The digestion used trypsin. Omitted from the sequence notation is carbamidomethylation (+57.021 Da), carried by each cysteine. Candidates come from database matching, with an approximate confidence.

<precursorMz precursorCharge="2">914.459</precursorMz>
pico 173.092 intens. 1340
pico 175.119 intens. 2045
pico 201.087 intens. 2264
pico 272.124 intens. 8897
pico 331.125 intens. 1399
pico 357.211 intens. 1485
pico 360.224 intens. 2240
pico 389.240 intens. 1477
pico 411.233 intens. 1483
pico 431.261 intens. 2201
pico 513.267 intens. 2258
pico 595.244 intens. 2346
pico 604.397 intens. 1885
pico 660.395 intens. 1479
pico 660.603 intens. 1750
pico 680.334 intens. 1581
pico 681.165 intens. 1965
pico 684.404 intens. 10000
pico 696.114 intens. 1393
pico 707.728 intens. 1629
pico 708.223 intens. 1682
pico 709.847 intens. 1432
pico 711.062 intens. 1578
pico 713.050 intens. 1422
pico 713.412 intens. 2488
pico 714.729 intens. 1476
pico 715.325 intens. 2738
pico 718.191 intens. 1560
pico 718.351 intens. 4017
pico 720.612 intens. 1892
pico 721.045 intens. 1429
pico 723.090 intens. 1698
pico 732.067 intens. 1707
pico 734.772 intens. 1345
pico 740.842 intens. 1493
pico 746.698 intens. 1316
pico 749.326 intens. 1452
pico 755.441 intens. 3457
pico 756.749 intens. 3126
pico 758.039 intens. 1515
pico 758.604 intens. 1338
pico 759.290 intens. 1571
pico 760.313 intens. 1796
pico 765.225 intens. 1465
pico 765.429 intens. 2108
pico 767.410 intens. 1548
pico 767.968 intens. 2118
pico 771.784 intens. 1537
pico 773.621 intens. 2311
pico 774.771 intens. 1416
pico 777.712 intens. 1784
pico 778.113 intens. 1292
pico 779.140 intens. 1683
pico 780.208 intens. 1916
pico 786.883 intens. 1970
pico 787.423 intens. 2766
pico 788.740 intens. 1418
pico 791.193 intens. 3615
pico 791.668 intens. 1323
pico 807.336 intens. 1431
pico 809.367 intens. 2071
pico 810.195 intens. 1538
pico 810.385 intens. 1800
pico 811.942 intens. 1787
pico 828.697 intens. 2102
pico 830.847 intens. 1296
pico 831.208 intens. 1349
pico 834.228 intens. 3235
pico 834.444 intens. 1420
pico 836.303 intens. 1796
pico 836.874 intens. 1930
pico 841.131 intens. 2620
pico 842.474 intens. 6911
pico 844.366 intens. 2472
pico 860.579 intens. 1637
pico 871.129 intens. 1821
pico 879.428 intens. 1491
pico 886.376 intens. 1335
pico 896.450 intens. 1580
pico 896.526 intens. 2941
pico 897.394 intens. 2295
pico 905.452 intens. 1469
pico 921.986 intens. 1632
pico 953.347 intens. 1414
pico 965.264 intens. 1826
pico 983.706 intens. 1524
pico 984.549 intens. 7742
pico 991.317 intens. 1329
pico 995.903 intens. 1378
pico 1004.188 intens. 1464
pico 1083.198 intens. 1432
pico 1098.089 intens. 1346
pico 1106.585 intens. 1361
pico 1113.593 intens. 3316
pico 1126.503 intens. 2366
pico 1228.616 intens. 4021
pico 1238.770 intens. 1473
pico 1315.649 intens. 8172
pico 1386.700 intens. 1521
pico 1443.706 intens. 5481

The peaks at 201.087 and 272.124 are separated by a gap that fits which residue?
Observed difference: 71.037. Matching residue: alanine (A). Residue mass: 71.037.

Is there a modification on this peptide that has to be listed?
No modification to report.

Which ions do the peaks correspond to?
684.404 [y8], 272.124 [b3], 1315.649 [y15], 984.549 [y12], 842.474 [y10], 1443.706 [y17], 1228.616 [y14], 755.441 [y9], 1113.593 [y13], 715.325 [b8], 844.366 [b9], 1126.503 [b13-H2O], 897.394 [b10-H2O], 201.087 [b2], 513.267 [b6], 360.224 [y4], 431.261 [y5], 905.452 [prec-H2O^2], 331.125 [int(GASD)], 173.092 [a2]

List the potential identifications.
AEALGASDEAASAPGVAGGVK
Match probability: 0.99

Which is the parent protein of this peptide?
G-patch domain-containing protein (TGME49_214820, A0A125YSV9), residues 147 to 167.

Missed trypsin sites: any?
No missed cleavages.

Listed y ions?
y4, y5, y8, y9, y10, y12, y13, y14, y15 and y17.

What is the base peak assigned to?
Peak at m/z 684.404, assigned y8: the last 8 residues (PGVAGGVK), charge 1+.